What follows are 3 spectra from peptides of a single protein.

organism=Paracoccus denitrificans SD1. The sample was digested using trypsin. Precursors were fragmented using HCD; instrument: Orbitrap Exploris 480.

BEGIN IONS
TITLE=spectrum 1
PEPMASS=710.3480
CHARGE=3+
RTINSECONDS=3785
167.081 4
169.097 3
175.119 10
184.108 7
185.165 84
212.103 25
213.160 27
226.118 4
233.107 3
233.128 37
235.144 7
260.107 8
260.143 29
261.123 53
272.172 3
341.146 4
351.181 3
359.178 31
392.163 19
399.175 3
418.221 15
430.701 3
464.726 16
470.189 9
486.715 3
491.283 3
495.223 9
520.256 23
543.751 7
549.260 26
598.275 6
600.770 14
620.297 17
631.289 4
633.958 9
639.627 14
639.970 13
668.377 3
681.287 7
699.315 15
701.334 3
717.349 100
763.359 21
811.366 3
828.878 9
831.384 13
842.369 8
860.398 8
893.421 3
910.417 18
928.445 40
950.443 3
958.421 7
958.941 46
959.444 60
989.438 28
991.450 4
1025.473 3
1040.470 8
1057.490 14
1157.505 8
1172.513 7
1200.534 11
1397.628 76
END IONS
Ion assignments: {"175.119": "y1", "418.221": "y3", "549.260": "y4", "620.297": "y5", "717.349": "y6", "359.178": "y6++", "831.384": "y7", "928.445": "y8", "464.726": "y8++", "1057.490": "y9", "1172.513": "y10", "1397.628": "y12", "699.315": "y12++", "763.359": "y13++", "828.878": "y14++", "910.417": "y15++", "958.941": "y16++", "639.627": "y16+++", "213.160": "b2", "1040.470": "y9-NH3", "185.165": "a2", "169.097": "int(PA)", "184.108": "int(PN-CO)", "212.103": "int(PN)", "226.118": "int(PQ)", "233.128": "int(PY-CO)", "260.107": "int(AMG)", "260.143": "int(MK)", "261.123": "int(PY)", "341.146": "int(PQD)", "392.163": "int(PYM)", "470.189": "int(PQDE)", "520.256": "int(PYMK)", "681.287": "int(PQDEPN)", "959.444": "y16++ iso1"}
Suggested sequence: VLPYMKPQDEPNPAMGWR
Match confidence: 99%
Close rivals: n/a

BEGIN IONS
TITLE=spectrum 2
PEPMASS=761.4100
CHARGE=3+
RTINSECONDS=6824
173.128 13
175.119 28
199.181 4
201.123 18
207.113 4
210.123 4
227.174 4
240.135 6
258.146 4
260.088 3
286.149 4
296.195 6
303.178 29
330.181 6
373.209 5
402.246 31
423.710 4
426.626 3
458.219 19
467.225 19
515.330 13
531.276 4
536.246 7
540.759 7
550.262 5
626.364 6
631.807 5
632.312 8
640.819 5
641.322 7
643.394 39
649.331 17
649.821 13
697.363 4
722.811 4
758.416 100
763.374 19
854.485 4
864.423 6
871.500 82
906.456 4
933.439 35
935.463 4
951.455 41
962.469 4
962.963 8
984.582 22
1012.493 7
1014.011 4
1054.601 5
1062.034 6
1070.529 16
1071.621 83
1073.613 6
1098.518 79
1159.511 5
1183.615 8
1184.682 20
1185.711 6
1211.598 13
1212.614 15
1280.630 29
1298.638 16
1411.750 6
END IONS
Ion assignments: {"175.119": "y1", "303.178": "y2", "402.246": "y3", "515.330": "y4", "643.394": "y5", "758.416": "y6", "871.500": "y7", "984.582": "y8", "1071.621": "y9", "536.246": "b4", "649.331": "b5", "763.374": "b6", "864.423": "b7", "951.455": "b8", "1098.518": "b9", "1211.598": "b10", "1298.638": "b11", "649.821": "b11++", "286.149": "y2-NH3", "626.364": "y5-NH3", "423.710": "b7-H2O++", "933.439": "b8-H2O", "467.225": "b8-H2O++", "540.759": "b9-H2O++", "1280.630": "b11-H2O", "640.819": "b11-H2O++", "697.363": "b12-H2O++", "1070.529": "a9", "1183.615": "a10", "173.128": "int(IS-CO)", "199.181": "int(LL-CO)", "201.123": "int(IS)", "227.174": "int(LL)", "641.322": "b11-H2O++ iso1"}
Suggested sequence: RYDTLNTSFISLLDQIVQR
Match confidence: 99%
Close rivals: n/a

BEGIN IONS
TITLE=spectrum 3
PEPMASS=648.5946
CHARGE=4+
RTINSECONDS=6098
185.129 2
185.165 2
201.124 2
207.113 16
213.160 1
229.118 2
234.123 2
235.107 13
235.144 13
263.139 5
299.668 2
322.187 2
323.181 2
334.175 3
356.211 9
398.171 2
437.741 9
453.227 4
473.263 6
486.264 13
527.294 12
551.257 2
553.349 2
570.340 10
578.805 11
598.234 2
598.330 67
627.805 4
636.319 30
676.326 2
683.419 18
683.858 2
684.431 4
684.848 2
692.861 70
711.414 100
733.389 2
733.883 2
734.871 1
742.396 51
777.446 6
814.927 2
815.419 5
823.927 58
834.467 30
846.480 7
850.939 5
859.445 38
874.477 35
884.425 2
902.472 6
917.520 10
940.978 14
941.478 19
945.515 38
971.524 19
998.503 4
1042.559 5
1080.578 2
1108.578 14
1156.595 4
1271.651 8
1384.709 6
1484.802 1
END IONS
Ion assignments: {"322.187": "y2", "453.227": "y3", "777.446": "y6", "834.467": "y7", "971.524": "y8", "486.264": "y8++", "1042.559": "y9", "1156.595": "y10", "578.805": "y10++", "636.319": "y11++", "1384.709": "y12", "692.861": "y12++", "742.396": "y13++", "823.927": "y14++", "859.445": "y15++", "940.978": "y16++", "527.294": "b5", "598.330": "b6", "299.668": "b6++", "711.414": "b7", "356.211": "b7++", "874.477": "b8", "437.741": "b8++", "945.515": "b9", "473.263": "b9++", "1108.578": "b10", "627.805": "y11-NH3++", "683.858": "y12-H2O++", "733.389": "y13-H2O++", "733.883": "y13-NH3++", "814.927": "y14-H2O++", "815.419": "y14-NH3++", "850.939": "y15-NH3++", "683.419": "a7", "846.480": "a8", "917.520": "a9", "1080.578": "a10", "185.129": "int(LA)", "185.165": "int(VL-CO)", "201.124": "int(LD-CO)", "207.113": "int(YA-CO)", "213.160": "int(VL)", "229.118": "int(LD)", "235.107": "int(YA)", "235.144": "int(YV-CO)", "263.139": "int(YV)", "323.181": "int(HGK)", "334.175": "int(AYV)", "398.171": "int(YAY)", "941.478": "y16++ iso1"}
Suggested sequence: RGELAALYAYVLDNAHGKPVMFR
Match confidence: 99%
Close rivals: n/a

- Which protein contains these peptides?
  phosphoenolpyruvate--protein phosphotransferase (Pden_0863, A1B0D0).

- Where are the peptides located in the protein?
  RGELAALYAYVLDNAHGKPVMFR (486-508), VLPYMKPQDEPNPAMGWR (517-534), RYDTLNTSFISLLDQIVQR (649-667).

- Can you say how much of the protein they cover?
  60/747 residues (8%).